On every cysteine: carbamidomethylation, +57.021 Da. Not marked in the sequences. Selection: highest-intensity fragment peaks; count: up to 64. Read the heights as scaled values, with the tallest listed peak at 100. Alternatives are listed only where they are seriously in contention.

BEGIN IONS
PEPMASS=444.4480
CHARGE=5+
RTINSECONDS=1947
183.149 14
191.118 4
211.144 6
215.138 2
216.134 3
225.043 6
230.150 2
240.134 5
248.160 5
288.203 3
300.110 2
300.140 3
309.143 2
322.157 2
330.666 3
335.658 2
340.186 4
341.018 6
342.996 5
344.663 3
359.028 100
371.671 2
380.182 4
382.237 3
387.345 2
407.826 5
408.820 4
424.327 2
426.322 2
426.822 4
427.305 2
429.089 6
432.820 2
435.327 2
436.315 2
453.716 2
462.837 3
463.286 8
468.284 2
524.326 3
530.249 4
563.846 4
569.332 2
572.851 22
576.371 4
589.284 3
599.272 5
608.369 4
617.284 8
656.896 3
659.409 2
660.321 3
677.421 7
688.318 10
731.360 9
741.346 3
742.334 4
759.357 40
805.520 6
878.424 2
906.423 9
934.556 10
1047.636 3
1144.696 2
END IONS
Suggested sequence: CRVNSAAFPAPIEKTISKTK
Probability correct: 99%
Modified residues: only the fixed ones
Chemical formula: C97H164N28O29S
Monoisotopic mass: 2217.1940 Da
Precursor error: +4.3 ppm
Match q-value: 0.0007
Precursor neutral mass: 2217.204 Da
Order not shown by the fragments: C1-N4, S17-K18, T19-K20
Fragment ions: 248.160 y2, 463.286 y4, 576.371 y5, 677.421 y6, 805.520 y7, 934.556 y8, 1047.636 y9, 524.326 y9++, 1144.696 y10, 572.851 y10++, 382.237 y10+++, 608.369 y11++, 656.896 y12++, 530.249 b4, 617.284 b5, 309.143 b5++, 688.318 b6, 344.663 b6++, 759.357 b7, 380.182 b7++, 906.423 b8, 453.716 b8++, 230.150 y2-H2O, 659.409 y6-H2O, 563.846 y10-H2O++, 300.110 b2-NH3, 599.272 b5-H2O, 300.140 b5-H2O++, 335.658 b6-H2O++, 741.346 b7-H2O, 742.334 b7-NH3, 371.671 b7-NH3++, 589.284 a5, 660.321 a6, 731.360 a7, 878.424 a8, 183.149 int. PI-CO, 211.144 int. PI, 215.138 int. TI, 216.134 int. SK, 340.186 int. PIE, 468.284 int. PIEK, 569.332 int. PIEKT

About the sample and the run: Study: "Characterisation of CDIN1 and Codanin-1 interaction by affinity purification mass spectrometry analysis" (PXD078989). Sample from Homo sapiens. Recorded for this sample: strain: HUDEP-2. Peptides were generated by digestion with trypsin. The mass spectrometer used was Q Exactive, with HCD as the fragmentation method.